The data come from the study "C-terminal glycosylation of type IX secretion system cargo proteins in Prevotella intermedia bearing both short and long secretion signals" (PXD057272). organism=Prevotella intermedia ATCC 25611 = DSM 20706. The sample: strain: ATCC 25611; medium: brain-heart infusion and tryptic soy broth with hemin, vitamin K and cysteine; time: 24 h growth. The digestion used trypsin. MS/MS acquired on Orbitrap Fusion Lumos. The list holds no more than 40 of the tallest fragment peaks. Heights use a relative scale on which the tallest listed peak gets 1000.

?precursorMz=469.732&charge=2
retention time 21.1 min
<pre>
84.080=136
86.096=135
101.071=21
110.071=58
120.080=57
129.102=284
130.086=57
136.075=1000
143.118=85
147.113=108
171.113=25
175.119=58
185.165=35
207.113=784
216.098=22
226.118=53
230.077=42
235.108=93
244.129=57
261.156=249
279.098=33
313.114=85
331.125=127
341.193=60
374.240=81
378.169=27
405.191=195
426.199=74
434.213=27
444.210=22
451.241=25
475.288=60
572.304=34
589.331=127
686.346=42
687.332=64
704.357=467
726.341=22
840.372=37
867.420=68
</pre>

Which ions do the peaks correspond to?
y1 +K at 147.113, y2 +N at 261.156, y3 +L at 374.240, y4 +T at 475.288, y5 +N at 589.331, y6 +D at 704.357, y7 +Y at 867.420, y7(2+) at 434.213, b2 +AY at 235.108, y1-H2O at 129.102, y1-NH3 at 130.086, y2-NH3 at 244.129, y5-NH3 at 572.304, y6-H2O at 686.346, y6-NH3 at 687.332, a2 at 207.113, internal NT at 216.098, internal DN at 230.077, internal YD at 279.098, internal DNT-H2O at 313.114, internal DNT at 331.125, internal DNTL at 444.210, immonium K-NH3 at 84.080, immonium L/I at 86.096, immonium Y at 136.075

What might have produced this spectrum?
AYDNTLNK
Posterior probability: 99%

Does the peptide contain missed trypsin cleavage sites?
None were missed.

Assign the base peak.
m/z 136.075 corresponds to immonium Y, i.e. the immonium ion of tyrosine.

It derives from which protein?
Small ribosomal subunit protein bS1 (hbp, Q8VUE2), residues 34 to 41 (not unique: other genes encoding it, 3).